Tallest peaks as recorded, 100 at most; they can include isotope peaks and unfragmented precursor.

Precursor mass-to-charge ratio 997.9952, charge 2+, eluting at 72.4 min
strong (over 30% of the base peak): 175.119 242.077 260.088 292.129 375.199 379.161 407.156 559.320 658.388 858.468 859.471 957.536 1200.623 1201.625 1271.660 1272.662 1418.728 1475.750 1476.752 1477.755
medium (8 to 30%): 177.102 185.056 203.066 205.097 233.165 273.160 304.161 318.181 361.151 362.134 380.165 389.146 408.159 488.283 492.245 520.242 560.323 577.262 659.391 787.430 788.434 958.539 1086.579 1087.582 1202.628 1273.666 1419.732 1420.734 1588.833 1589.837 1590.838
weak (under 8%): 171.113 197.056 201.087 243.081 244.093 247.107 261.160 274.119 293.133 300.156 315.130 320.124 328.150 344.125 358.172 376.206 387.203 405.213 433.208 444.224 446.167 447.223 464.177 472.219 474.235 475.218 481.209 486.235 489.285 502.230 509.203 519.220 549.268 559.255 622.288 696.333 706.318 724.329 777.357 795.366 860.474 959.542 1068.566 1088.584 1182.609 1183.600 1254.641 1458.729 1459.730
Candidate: DSGFLGFANEVAEVALAER (prob. 99%)
Calculated monoisotopic mass: 1993.9745 Da; Error: +0.7 ppm; Bonds covered: 17 of 18; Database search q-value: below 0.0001; Protein's organism: Aliivibrio salmonicida; Precursor neutral mass: 1993.976 Da; Residues the ladder does not order: D1-S2
Peak assignments:
| m/z | ion |
|---|---|
| 175.119 | y1 |
| 304.161 | y2 |
| 375.199 | y3 |
| 488.283 | y4 |
| 559.320 | y5 |
| 658.388 | y6 |
| 787.430 | y7 |
| 858.468 | y8 |
| 957.536 | y9 |
| 1086.579 | y10 |
| 1200.623 | y11 |
| 1271.660 | y12 |
| 1418.728 | y13 |
| 1475.750 | y14 |
| 1588.833 | y15 |
| 203.066 | b2 |
| 260.088 | b3 |
| 407.156 | b4 |
| 520.242 | b5 |
| 577.262 | b6 |
| 724.329 | b7 |
| 795.366 | b8 |
| 358.172 | y3-NH3 |
| 1068.566 | y10-H2O |
| 1182.609 | y11-H2O |
| 1183.600 | y11-NH3 |
| 1254.641 | y12-NH3 |
| 1458.729 | y14-NH3 |
| 185.056 | b2-H2O |
| 242.077 | b3-H2O |
| 389.146 | b4-H2O |
| 502.230 | b5-H2O |
| 559.255 | b6-H2O |
| 706.318 | b7-H2O |
| 777.357 | b8-H2O |
| 379.161 | a4 |
| 492.245 | a5 |
| 549.268 | a6 |
| 696.333 | a7 |
| 171.113 | int(LG) |
| 177.102 | int(GF-CO) |
| 201.087 | int(AE) |
| 205.097 | int(GF) |
| 233.165 | int(FL-CO) |
| 244.093 | int(NE) |
| 261.160 | int(FL) |
| 274.119 | int(SGF-H2O) |
| 292.129 | int(SGF) |
| 300.156 | int(EVA) |
| 315.130 | int(ANE) |
| 318.181 | int(GFL) |
| 405.213 | int(SGFL) |
| 243.081 | b3-H2O isotope |
| 293.133 | int(SGF) isotope |
| 380.165 | a4 isotope |
| 408.159 | b4 isotope |
| 489.285 | y4 isotope |
| 560.323 | y5 isotope |
| 659.391 | y6 isotope |
| 788.434 | y7 isotope |
| 859.471 | y8 isotope |
| 860.474 | y8 2nd isotope |
| 958.539 | y9 isotope |
| 959.542 | y9 2nd isotope |
| 1087.582 | y10 isotope |
| 1088.584 | y10 2nd isotope |
| 1201.625 | y11 isotope |
| 1202.628 | y11 2nd isotope |
| 1272.662 | y12 isotope |
| 1273.666 | y12 2nd isotope |
| 1419.732 | y13 isotope |
| 1420.734 | y13 2nd isotope |
| 1459.730 | y14-NH3 isotope |
| 1476.752 | y14 isotope |
| 1477.755 | y14 2nd isotope |
| 1589.837 | y15 isotope |
| 1590.838 | y15 2nd isotope |

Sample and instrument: The sample analysed here came from Aliivibrio salmonicida LFI1238. Sample details: strain: LFI1238; medium: minimal medium with 1% beta-chitin as sole carbon source; time: mid-exponential phase. Peptides were produced with trypsin as the protease. Instrument used: Q Exactive. Fragmentation used: HCD.